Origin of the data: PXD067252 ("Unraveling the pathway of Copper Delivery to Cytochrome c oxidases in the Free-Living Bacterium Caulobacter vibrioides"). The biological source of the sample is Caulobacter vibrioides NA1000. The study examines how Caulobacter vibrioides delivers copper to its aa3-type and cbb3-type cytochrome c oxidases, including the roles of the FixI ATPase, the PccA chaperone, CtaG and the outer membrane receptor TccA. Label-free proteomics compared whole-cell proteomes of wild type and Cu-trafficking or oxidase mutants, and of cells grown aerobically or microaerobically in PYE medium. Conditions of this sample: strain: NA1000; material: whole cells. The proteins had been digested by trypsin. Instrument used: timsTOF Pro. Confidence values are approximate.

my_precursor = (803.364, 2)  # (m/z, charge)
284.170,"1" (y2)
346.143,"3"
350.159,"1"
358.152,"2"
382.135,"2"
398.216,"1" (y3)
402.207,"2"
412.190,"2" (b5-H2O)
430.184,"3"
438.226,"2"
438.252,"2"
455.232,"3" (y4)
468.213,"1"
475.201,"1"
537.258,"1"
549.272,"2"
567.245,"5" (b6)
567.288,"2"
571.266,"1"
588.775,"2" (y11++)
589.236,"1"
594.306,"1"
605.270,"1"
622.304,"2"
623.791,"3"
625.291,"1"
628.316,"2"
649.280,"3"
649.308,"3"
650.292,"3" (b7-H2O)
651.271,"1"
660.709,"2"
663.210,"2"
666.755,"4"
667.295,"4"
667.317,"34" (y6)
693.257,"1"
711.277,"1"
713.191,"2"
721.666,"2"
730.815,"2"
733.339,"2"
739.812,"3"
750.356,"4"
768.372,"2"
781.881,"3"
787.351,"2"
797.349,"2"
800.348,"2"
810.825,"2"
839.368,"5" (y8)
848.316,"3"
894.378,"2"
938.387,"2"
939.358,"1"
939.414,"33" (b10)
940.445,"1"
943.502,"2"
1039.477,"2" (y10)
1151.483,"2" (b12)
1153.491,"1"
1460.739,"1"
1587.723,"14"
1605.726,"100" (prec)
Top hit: AAAESHTVGDPN(+0.98)GNHK [0.90]
PTMs: deamidation on N12; Formula: C65H100N22O26; Matched intensity: 63%; Bonds covered: 7 of 15; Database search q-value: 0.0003; Residues the ladder does not order: A1-S5, T7-V8, G9-D10, P11-N12, H15-K16